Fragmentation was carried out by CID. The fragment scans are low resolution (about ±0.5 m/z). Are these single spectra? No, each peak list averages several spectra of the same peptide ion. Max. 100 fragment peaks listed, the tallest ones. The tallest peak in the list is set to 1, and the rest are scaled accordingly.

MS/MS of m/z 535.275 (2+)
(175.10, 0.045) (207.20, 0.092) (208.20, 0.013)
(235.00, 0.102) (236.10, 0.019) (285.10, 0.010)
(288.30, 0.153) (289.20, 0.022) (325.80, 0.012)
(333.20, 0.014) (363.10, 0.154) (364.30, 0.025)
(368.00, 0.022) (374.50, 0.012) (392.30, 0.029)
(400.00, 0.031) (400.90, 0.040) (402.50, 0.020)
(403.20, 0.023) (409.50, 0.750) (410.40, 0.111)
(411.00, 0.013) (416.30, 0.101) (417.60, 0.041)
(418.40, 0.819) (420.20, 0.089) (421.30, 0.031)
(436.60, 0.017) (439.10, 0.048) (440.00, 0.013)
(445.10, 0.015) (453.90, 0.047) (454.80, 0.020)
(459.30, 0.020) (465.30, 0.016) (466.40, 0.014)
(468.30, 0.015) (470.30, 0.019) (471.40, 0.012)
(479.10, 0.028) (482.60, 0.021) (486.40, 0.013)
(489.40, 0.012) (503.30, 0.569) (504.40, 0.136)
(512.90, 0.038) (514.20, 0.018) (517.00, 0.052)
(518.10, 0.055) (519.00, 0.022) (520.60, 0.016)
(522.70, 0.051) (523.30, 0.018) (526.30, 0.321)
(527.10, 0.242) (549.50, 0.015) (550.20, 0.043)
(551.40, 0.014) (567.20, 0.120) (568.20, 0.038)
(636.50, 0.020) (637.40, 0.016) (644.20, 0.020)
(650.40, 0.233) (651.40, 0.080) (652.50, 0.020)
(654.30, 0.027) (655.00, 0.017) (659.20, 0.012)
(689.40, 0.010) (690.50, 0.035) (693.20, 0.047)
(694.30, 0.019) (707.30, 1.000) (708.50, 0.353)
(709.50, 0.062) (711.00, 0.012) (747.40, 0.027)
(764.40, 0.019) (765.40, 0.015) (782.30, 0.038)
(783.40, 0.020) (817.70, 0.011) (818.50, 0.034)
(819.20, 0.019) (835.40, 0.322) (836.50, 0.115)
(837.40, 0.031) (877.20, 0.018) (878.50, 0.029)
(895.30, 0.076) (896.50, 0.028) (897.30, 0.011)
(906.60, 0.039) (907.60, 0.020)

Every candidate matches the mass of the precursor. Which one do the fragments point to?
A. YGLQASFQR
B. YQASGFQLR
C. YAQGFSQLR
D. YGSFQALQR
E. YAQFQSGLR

Best fit: C
For the b and y ions, the match counts are 4 for A, 10 for B, 18 for C, 7 for D and 11 for E.

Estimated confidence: almost certain
Annotation: 175.10 (y(1)), 207.20 (a(2)), 235.00 (b(2)), 288.30 (y(2)), 363.10 (b(3)), 364.30 (b(3) 13C), 403.20 (b(4)-NH3), 416.30 (y(3)), 418.40 (y(7)²⁺), 420.20 (b(4)), 421.30 (b(4) 13C), 503.30 (y(4)), 504.40 (y(4) 13C), 526.30 (precursor-H2O²⁺), 550.20 (b(5)-NH3), 567.20 (b(5)), 568.20 (b(5) 13C), 650.40 (y(5)), 651.40 (y(5) 13C), 654.30 (b(6)), 707.30 (y(6)), 782.30 (b(7)), 783.40 (b(7) 13C), 835.40 (y(7)), 836.50 (y(7) 13C), 878.50 (b(8)-NH3), 895.30 (b(8))